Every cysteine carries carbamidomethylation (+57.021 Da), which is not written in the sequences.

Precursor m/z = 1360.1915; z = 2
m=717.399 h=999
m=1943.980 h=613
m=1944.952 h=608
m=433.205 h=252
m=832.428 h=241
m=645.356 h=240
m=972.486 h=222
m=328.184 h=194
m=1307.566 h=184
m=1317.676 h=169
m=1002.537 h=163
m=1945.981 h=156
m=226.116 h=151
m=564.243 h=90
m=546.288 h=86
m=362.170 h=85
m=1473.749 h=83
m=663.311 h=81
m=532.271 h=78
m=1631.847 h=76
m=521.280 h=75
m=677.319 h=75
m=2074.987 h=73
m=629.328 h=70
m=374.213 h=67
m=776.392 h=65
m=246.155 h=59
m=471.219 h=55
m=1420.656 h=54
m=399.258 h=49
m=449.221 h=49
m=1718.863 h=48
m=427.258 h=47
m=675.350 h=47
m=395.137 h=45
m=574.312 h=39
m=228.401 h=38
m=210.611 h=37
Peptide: VIDVFAMPQSGTGVSVEAVDPVFQAR (firm, 99%)
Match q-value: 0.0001 | Precursor neutral mass: 2718.368 Da | Order taken from the database: V1-D3, P8-Q9, G11-T12, G13-V14, S15-E17, A18-V19, P21-V22, A25-R26
Peaks accounted for: y6 (717.40), y19 (1943.98), int. DVFA (433.21), y7 (832.43), b6 (645.36), y19++ (972.49), b3 (328.18), y12 (1317.68), y9 (1002.54), int. PQ (226.12), int. DVF (362.17), y14 (1473.75), y16 (1631.85), y4 (521.28), y20 (2074.99), y3 (374.21), b7 (776.39), y2 (246.16), int. PQSGT (471.22), a4 (399.26), int. VFAM (449.22), y17 (1718.86), b4 (427.26), b5 (574.31)

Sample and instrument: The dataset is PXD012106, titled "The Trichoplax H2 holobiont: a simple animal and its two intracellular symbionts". This sample is of Trichoplax sp. H2 origin. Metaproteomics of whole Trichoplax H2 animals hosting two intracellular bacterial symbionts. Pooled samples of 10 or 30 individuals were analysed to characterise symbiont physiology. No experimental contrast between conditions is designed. Sample conditions: material: whole animals. For digestion, trypsin was used. MS instrument: Q Exactive | fragmentation: HCD.